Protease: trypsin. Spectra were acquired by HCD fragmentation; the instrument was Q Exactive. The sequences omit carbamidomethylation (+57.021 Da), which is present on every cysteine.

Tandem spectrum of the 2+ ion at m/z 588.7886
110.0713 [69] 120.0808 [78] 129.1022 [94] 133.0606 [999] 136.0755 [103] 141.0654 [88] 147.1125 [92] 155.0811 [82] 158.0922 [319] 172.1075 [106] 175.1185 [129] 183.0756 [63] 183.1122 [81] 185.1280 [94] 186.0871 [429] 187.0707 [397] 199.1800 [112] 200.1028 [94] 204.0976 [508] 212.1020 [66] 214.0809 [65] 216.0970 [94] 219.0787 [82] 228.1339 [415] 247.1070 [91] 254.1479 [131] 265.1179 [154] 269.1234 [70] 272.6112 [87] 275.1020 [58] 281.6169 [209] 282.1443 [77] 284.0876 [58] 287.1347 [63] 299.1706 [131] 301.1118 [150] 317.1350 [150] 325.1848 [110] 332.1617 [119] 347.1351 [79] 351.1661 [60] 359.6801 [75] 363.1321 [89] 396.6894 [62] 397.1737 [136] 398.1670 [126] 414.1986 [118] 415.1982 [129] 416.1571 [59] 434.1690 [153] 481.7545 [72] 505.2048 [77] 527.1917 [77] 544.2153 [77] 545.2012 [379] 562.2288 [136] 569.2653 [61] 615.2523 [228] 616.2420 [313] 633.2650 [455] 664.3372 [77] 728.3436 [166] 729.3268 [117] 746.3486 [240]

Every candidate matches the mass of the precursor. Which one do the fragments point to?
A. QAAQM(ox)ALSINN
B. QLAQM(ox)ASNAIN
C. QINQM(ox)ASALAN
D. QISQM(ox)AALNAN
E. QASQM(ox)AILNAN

Option: E; peptide: QASQM(ox)AILNAN. The counts of b and y ions that match are 3 for A, 2 for B, 2 for C, 3 for D and 7 for E.

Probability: 0.99
Fragment ions: 133.06 is y1 +N | 204.10 is y2 +A | 200.10 is b2 +QA | 287.13 is b3 +S | 562.23 is b5 +QM(ox) | 633.27 is b6 +A | 746.35 is b7 +I | 186.09 is y2-H2O | 187.07 is y2-NH3 | 301.11 is y3-NH3 | 414.20 is y4-NH3 | 183.08 is b2-NH3 | 269.12 is b3-H2O | 398.17 is b4-NH3 | 544.22 is b5-H2O | 545.20 is b5-NH3 | 569.27 is b6-CH4SO | 615.25 is b6-H2O | 616.24 is b6-NH3 | 728.34 is b7-H2O | 729.33 is b7-NH3 | 172.11 is a2 | 185.13 is int. AI | 216.10 is int. SQ | 219.08 is int. M(ox)A | 228.13 is int. LN | 299.17 is int. LNA | 332.16 is int. M(ox)AI | 347.14 is int. QM(ox)A | 363.13 is int. SQM(ox) | 434.17 is int. ASQM(ox)